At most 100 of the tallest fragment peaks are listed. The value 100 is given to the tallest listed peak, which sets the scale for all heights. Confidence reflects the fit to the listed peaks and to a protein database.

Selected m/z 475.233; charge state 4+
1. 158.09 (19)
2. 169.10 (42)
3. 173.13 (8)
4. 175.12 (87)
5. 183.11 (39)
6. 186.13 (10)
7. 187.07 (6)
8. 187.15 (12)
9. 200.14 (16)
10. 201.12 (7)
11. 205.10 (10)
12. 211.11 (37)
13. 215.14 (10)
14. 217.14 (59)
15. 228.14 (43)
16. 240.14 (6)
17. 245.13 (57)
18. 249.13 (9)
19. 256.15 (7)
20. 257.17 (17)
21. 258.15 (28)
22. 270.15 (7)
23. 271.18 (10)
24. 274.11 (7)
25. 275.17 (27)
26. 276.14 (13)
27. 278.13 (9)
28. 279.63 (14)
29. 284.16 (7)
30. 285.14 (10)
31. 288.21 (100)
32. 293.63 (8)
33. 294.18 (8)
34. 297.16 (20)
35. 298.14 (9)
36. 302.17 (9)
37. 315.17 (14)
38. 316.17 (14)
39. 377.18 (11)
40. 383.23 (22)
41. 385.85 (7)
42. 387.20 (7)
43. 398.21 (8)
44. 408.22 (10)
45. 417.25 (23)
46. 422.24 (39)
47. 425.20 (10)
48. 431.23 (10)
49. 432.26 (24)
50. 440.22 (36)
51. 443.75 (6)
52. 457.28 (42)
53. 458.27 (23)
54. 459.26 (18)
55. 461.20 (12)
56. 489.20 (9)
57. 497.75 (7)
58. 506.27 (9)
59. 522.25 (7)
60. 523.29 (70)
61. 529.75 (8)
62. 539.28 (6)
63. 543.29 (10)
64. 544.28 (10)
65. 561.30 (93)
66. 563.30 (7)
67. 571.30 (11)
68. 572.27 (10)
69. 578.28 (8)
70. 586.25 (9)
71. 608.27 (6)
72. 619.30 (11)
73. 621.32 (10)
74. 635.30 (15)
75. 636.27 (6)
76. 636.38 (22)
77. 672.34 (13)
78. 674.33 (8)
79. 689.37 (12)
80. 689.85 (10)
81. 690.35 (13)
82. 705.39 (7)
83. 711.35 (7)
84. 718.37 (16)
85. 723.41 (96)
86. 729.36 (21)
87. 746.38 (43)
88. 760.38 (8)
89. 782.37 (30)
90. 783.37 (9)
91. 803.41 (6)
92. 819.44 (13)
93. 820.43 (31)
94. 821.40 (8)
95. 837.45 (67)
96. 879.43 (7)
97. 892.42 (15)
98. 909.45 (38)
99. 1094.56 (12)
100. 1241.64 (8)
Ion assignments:
- y1 +R, 175.12
- y2 +I, 288.21
- y3 +E, 417.25
- y5 +SG, 561.30
- y7 +GQ, 746.38
- y8 +Y, 909.45
- y9 +K(cam), 1094.56
- y10 +F, 1241.64
- y10^2, 621.32
- y11^2 +H, 689.85
- b2 +AP, 169.10
- b3 +F, 316.17
- y1-NH3, 158.09
- y2-NH3, 271.18
- y5-H2O, 543.29
- y5-NH3, 544.28
- y6-NH3, 672.34
- y7-NH3, 729.36
- y8-NH3, 892.42
- y9-NH3^2, 539.28
- y13-NH3^2, 783.37
- internal SGE, 274.11
- internal FGM(ox)H, 489.20
- internal PFGM(ox)H, 586.25
- y11^2 iso1, 690.35
Match: APFGM(ox)HFK(cam)YGQSGEIR, probability 65%
Measured neutral mass: 1896.903 Da

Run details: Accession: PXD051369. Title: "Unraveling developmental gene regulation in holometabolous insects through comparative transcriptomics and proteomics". Taxonomy: Bombyx mori. Digested with trypsin. Mass spectrometer Orbitrap Exploris 480, fragmentation HCD.